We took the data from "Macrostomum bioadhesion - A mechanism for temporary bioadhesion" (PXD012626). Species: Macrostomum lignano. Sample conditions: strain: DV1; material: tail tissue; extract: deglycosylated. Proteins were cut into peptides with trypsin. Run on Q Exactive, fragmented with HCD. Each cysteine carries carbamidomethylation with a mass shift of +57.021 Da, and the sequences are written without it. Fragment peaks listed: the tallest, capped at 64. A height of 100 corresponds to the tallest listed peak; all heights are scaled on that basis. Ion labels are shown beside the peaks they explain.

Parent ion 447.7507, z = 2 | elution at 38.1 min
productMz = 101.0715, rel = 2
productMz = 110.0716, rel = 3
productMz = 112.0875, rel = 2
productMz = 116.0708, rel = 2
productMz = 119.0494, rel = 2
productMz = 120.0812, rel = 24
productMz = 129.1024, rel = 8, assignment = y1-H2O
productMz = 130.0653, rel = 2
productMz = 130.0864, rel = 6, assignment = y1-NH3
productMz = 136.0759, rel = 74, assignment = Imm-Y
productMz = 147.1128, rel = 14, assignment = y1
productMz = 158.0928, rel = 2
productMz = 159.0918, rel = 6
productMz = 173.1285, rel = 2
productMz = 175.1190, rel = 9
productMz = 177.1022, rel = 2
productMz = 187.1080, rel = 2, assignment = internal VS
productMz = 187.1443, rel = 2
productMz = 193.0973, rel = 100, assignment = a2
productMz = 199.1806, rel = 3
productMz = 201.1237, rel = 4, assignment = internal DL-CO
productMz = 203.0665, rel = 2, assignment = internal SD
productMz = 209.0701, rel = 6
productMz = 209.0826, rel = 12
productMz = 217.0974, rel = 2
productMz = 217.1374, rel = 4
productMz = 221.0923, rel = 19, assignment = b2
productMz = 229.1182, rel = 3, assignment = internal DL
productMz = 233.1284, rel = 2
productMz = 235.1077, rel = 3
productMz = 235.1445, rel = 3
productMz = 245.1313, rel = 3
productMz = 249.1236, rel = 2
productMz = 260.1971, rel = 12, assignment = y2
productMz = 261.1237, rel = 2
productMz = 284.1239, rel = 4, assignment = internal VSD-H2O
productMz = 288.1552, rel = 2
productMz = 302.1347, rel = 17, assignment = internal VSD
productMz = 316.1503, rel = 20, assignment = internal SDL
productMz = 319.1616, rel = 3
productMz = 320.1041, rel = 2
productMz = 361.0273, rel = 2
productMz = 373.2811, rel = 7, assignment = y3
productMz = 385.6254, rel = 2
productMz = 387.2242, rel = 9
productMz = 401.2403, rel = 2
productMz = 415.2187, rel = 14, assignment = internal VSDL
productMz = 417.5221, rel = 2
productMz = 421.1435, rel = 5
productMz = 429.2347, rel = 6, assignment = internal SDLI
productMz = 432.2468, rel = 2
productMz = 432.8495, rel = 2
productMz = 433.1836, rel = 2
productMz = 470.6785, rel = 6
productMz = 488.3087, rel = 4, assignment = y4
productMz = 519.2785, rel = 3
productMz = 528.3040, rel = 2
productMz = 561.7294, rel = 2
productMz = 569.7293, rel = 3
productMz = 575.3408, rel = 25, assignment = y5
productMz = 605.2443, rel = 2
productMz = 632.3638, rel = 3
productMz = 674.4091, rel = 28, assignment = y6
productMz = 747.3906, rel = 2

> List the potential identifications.
GYVSDLIK
Match probability: 0.99

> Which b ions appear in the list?
b2.

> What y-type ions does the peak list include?
y1, y2, y3, y4, y5 and y6.

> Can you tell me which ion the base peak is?
m/z 193.0973, ion a2, the first 2 residues (GY), charge 1+, minus CO.

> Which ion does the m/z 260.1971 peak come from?
The m/z 260.1971 peak is y2, meaning the last 2 residues (IK), charge 1+.